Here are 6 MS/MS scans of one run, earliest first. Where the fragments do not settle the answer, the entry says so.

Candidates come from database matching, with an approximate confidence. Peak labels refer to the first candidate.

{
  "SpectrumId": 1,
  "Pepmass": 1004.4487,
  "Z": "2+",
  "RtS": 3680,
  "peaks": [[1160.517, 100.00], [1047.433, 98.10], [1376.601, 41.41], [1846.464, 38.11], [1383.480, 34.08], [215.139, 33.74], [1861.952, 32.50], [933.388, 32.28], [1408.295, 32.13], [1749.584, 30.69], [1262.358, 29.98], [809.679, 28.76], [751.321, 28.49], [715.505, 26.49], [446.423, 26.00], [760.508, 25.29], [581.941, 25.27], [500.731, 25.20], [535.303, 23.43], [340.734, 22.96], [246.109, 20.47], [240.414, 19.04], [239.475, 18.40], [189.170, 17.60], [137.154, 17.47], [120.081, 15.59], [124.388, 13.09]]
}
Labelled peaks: y8 933.388, y9 +N 1047.433, y10 +L 1160.517, y12 +SE 1376.601, a2 215.139, immonium F 120.081
Plausible peptides:
1) EIANGFSELNDAEDQAER | toss-up

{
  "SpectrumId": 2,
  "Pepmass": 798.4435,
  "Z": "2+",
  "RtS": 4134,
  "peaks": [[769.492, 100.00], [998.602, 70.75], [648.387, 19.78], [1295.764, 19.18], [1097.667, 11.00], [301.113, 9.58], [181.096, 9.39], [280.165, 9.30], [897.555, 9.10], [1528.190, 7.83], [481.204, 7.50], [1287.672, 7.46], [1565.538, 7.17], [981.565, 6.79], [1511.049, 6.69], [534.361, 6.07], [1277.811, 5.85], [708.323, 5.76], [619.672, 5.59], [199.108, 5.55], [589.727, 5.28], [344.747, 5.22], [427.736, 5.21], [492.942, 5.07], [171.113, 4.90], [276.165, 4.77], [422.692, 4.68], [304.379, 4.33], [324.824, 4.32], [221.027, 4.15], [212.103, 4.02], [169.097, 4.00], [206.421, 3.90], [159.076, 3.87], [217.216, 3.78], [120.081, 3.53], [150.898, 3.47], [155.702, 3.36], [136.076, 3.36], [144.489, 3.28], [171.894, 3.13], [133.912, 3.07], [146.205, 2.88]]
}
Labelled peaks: y2 +TR 276.165, y7 769.492, y8 +Q 897.555, y9 +T 998.602, y10 +V 1097.667, y12 +PT 1295.764, y12^2+ 648.387, b3 +DAN 301.113, y9-NH3 981.565, b5-H2O 481.204, a2 159.076, internal-GL 171.113, internal-PT-H2O 181.096, internal-PT 199.108, internal-NP 212.103
Plausible peptides:
1) DANPTVTQPGLLLTR | very likely

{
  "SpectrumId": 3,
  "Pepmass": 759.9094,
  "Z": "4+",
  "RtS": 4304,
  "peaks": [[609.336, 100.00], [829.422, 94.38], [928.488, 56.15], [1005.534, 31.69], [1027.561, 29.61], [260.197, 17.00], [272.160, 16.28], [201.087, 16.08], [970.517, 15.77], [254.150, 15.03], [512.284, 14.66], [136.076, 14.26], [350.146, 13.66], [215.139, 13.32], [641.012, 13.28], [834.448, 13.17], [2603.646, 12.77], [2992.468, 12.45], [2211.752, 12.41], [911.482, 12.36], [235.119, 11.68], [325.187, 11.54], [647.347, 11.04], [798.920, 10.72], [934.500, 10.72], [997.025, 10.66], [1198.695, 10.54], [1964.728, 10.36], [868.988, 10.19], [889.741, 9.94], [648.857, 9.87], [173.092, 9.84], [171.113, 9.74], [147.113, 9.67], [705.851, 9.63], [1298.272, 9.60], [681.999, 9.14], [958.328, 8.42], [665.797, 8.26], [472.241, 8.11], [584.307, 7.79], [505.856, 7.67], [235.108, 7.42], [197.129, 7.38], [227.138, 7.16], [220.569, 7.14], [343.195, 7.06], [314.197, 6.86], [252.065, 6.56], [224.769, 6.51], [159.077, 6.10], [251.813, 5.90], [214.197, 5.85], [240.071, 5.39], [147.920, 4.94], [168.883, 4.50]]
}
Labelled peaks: y1 +K 147.113, y2 +I 260.197, y4 +HD 512.284, y5 +P 609.336, y7 +GY 829.422, y8 +V 928.488, y9 +V 1027.561, b2 +LG 171.113, b3 +T 272.160, b4 +A 343.195, b5 +E 472.241, b18^2+ 934.500, b20^2+ +AA 1005.534, y17-H2O^2+ 911.482, b3-H2O 254.150, b4-H2O 325.187, internal-GT 159.077, internal-TA 173.092, internal-AE 201.087, internal-HP 235.119, internal-PHD 350.146, immonium Y 136.076
Plausible peptides:
1) LGTAEIESALVLHPHVAEAAVVGYPHDIK | very likely

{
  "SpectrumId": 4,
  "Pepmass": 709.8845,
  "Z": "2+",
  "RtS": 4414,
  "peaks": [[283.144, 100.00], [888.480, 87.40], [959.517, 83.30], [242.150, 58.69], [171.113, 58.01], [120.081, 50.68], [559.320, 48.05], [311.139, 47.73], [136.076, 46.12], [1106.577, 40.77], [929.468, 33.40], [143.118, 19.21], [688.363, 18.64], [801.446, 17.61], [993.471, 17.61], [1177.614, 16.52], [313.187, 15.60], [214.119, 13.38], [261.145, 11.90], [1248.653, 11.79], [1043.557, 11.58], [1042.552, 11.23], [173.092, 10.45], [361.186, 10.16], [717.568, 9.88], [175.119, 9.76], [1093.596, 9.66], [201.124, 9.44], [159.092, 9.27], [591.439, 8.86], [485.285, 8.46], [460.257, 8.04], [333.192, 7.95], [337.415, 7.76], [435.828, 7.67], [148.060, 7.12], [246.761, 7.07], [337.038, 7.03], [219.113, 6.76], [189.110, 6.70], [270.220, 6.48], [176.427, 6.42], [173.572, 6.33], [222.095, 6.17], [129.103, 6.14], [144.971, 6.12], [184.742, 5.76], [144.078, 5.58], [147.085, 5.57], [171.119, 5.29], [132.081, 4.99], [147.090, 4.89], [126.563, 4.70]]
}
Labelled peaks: y1 +R 175.119, y5 559.320, y6 +E 688.363, y7 +L 801.446, y8 +S 888.480, y9 +A 959.517, y10 +F 1106.577, y11 +A 1177.614, y12 +A 1248.653, b2 +VA 171.113, b3 +A 242.150, b4 +A 313.187, b5 +F 460.257, a2 143.118, internal-SL 201.124, internal-AAA 214.119, internal-AF 219.113, internal-AAAF 361.186, immonium F 120.081
Plausible peptides:
1) VAAAFASLEAEALR | near certain

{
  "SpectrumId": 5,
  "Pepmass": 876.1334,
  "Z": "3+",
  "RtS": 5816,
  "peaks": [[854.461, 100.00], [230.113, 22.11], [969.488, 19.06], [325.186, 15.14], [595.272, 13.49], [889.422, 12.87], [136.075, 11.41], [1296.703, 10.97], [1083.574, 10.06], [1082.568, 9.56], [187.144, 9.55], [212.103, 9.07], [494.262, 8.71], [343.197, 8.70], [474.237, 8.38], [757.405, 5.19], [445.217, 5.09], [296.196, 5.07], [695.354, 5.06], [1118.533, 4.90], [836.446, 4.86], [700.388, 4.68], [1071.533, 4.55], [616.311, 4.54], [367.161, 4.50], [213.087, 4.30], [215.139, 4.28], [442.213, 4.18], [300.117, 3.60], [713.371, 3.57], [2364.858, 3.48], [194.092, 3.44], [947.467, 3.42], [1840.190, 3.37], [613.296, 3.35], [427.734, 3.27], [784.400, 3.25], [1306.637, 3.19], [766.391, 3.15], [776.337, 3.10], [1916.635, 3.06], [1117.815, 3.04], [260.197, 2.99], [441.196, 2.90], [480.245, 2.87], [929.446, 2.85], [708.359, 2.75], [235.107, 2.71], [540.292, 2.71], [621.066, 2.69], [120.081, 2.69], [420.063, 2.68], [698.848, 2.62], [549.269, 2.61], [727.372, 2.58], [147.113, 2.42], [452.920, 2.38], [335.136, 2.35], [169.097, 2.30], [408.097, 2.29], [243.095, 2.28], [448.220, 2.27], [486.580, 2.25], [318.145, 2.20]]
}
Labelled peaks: y1 +K 147.113, y2 +L 260.197, y6 700.388, y7 +G 757.405, y8 +P 854.461, y8^2+ 427.734, y9 +D 969.488, y10 +L 1082.568, y12 +TI 1296.703, b2 +QT 230.113, b3 +I 343.197, b7 713.371, b8 +A 784.400, b9 +Y 947.467, b11 +GN 1118.533, y8-H2O 836.446, b2-H2O 212.103, b2-NH3 213.087, b3-H2O 325.186, b5-NH3 494.262, b7-H2O 695.354, b8-H2O 766.391, b9-H2O 929.446, internal-PA 169.097, internal-TI-CO 187.144, internal-TI 215.139, internal-AY 235.107, internal-YGN 335.136, internal-DPGP 367.161, internal-PDLD 441.196, internal-PAMAA 442.213, internal-YGNL 448.220, internal-PGPDL 480.245, internal-PGPDLD 595.272, immonium Y 136.075, y10 13C 1083.574
Plausible peptides:
1) QTIPAMAAYGNLVTILDPGPDLDLK | near certain

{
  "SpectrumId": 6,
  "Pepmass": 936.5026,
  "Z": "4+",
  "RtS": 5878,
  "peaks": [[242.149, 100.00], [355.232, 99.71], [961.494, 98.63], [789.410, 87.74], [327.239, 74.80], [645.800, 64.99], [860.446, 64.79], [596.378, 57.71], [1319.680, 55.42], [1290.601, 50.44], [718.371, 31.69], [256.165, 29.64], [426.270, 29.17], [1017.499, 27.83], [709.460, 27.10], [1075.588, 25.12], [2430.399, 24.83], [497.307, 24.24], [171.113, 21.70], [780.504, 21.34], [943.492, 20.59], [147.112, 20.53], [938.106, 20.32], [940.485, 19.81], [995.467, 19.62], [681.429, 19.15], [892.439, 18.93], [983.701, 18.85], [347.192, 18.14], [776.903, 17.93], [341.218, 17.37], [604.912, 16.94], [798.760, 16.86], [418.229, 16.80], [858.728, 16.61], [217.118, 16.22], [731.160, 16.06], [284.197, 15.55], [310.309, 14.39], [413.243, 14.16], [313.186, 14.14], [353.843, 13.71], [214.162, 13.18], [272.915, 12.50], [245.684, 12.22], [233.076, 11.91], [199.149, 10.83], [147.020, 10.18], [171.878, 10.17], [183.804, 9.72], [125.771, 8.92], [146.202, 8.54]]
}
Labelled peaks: y1 +K 147.112, y3 +AE 347.192, y4 +A 418.229, y7 +AQT 718.371, y8 +A 789.410, y9 +A 860.446, y10 +T 961.494, y14 1319.680, b2 +VA 171.113, b3 +A 242.149, b4 +L 355.232, b7 +VAA 596.378, b8 +L 709.460, b9 +A 780.504, y10-H2O 943.492, a4 327.239, internal-AAL 256.165, internal-ALV 284.197, internal-LAQ 313.186
Plausible peptides:
1) VAALVAALAQPPLHTLDQDASDLLGSTLTAAAQTAAEK | very likely

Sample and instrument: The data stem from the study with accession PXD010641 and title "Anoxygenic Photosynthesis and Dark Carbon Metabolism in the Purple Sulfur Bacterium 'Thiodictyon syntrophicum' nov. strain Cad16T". Sample origin: Candidatus Thiodictyon syntrophicum str. Cad16. Purple sulfur bacterium str. Cad16T cultures were incubated in dialysis bags in the Lake Cadagno chemocline for three months. Samples were taken during day (light) and night (dark) to compare the proteome by label-free quantitative proteomics. Cell pellets lysed in sodium deoxycholate, sonicated, digested with iST kit; nanoLC C18 column, Q Exactive DDA, label-free quantification with MaxQuant. Conditions of this sample: strain: Cad16T; genome: GCA_002813775.1; material: cells from in situ dialysis bag culture; medium: autotrophic Pfennig's medium II; setting: Lake Cadagno chemocline, in situ. Enzyme: trypsin. For these measurements the instrument was Q Exactive and fragmentation was done by HCD.